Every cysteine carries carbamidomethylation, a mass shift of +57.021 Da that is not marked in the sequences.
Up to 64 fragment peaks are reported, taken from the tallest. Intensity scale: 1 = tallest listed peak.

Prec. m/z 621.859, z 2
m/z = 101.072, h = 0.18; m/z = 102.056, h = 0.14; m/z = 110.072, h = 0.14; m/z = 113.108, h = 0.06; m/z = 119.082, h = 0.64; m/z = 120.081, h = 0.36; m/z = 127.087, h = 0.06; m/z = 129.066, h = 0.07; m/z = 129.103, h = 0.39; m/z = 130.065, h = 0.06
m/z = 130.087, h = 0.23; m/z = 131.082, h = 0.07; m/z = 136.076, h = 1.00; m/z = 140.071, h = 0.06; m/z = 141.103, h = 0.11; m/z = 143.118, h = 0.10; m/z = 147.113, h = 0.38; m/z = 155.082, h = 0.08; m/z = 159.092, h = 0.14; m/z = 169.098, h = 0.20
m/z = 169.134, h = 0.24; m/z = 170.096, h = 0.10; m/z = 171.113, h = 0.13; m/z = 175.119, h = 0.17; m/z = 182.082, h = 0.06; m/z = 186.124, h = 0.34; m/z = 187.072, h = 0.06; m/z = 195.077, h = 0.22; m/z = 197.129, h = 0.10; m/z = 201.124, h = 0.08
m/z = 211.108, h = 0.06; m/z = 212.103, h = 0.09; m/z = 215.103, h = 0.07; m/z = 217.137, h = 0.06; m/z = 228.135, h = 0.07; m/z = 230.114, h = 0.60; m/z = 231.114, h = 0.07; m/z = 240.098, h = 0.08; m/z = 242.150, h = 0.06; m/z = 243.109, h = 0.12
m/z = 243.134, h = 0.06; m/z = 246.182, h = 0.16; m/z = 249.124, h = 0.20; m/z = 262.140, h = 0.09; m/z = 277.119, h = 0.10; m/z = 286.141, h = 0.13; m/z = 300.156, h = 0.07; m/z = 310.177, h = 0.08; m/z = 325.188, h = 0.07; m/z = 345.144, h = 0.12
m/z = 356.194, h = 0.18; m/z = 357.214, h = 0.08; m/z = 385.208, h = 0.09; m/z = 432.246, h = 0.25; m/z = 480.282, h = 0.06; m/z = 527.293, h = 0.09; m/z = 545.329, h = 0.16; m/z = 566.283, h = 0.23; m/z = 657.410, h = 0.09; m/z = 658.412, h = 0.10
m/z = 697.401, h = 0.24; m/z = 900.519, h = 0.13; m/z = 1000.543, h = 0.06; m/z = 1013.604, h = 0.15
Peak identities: y1+ +K 147.113; y2+ +V 246.182; y4+ +GE 432.246; y5+ +L 545.329; y6+ +L 658.412; y8+ +NQ 900.519; y9+ +L 1013.604; b2+ +TQ 230.114; y1-H2O+ 129.103; y1-NH3+ 130.087; y3-H2O+ 357.214; b2-H2O+ 212.103; b3-H2O+ 325.188; internal GEV 286.141; internal LGE 300.156; internal QLN 356.194; imm(Q) 101.072; imm(E) 102.056
Rank 1: TQLNQLLGEVK 99%
Chemical formula: C54H95N15O18
Calculated mass: 1241.6980 Da
Intensity explained: 34%
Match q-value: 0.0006
Source protein: Thrombospondin-4 (THBS4, F7E0P3)

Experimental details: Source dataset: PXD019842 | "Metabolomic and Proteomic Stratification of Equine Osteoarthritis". The sample was taken from Equus caballus. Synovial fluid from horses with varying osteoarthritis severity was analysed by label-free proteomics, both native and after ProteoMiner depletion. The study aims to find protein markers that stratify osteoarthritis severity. Recorded for this sample: material: synovial fluid; extract: ProteoMiner depleted. Peptides were generated by digestion with trypsin. Mass spectrometer used: Q Exactive.